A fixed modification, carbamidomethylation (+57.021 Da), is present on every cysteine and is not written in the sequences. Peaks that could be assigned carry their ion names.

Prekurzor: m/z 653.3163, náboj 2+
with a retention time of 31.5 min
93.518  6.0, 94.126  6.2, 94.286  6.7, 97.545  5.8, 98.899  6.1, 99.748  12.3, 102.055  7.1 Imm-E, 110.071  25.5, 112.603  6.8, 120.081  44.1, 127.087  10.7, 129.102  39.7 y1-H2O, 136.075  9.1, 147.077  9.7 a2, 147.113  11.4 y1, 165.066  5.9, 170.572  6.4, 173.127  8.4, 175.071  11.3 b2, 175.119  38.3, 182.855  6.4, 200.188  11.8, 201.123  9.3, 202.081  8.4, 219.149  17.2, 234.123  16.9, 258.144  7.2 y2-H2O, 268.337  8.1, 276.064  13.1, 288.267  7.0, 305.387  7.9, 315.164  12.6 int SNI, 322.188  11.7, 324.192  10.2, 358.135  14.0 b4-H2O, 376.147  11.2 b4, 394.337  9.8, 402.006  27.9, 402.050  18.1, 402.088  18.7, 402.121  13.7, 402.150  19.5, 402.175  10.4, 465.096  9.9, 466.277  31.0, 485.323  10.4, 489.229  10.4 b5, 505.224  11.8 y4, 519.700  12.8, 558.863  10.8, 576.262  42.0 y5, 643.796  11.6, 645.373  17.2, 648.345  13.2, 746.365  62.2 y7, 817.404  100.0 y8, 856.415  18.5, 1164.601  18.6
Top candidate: SSSNIAGIANDEK
Estimated confidence: 99%
Modifications: none
Molecular formula: C52H88N16O23
Precursor mass error: -2.1 ppm
Matched intensity: 37%
Cleavages seen: 7 of 12
Species: Schistosoma mansoni
Neutral mass: 1304.618 Da
Order taken from the database: S3-N4, G7-I8, N10-E12

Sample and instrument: The sample was prepared from Schistosoma mansoni. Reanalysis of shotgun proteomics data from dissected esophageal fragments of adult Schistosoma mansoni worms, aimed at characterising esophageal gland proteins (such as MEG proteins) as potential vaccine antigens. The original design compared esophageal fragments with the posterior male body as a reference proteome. Conditions of this sample: material: esophageal fragment of adult worm; time: adult, 45 days after mouse infection. Proteolysis: trypsin. Instrument for these spectra: Q Exactive HF.